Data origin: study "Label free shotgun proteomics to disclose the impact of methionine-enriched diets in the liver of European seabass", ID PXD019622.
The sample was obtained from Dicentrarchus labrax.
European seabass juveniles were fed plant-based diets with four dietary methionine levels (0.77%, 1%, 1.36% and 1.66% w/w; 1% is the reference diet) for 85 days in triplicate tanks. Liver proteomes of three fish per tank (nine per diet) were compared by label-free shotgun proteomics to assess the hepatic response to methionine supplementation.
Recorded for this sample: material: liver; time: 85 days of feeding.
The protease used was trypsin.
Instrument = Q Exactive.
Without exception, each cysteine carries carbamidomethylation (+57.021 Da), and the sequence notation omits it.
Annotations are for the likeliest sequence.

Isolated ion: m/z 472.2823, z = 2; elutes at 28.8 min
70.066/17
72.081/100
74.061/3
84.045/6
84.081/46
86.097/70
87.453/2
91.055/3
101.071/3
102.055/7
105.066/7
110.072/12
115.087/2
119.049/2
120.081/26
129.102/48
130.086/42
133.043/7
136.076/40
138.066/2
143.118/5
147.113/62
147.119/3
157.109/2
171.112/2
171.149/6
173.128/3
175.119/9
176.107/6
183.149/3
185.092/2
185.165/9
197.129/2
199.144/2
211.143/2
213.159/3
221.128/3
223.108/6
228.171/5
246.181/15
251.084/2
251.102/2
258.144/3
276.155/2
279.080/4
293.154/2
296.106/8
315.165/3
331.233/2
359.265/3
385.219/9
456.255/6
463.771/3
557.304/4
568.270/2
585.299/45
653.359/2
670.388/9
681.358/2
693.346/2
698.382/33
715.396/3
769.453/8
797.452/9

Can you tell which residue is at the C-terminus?
Lysine, written K.

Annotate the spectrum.
imm(V) = 72.081; imm(E-H2O) = 84.045; imm(K-NH3) = 84.081; imm(L/I) = 86.097; imm(E) = 102.055; y_1-H2O = 129.102; y_1-NH3 = 130.086; y_1 = 147.113; LV-CO internal = 185.165; LV internal = 213.159; y_2-H2O = 228.171; y_2 = 246.181; b_5(2+) = 293.154; y_3 = 359.265; b_3 = 385.219; b_4 = 456.255; precursor-NH3(2+) = 463.771; a_5 = 557.304; b_5-NH3 = 568.270; b_5 = 585.299; a_6 = 670.388; b_6-NH3 = 681.358; b_6 = 698.382; a_7 = 769.453; b_7 = 797.452

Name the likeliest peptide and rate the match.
{"RLDAELVK": 0.98}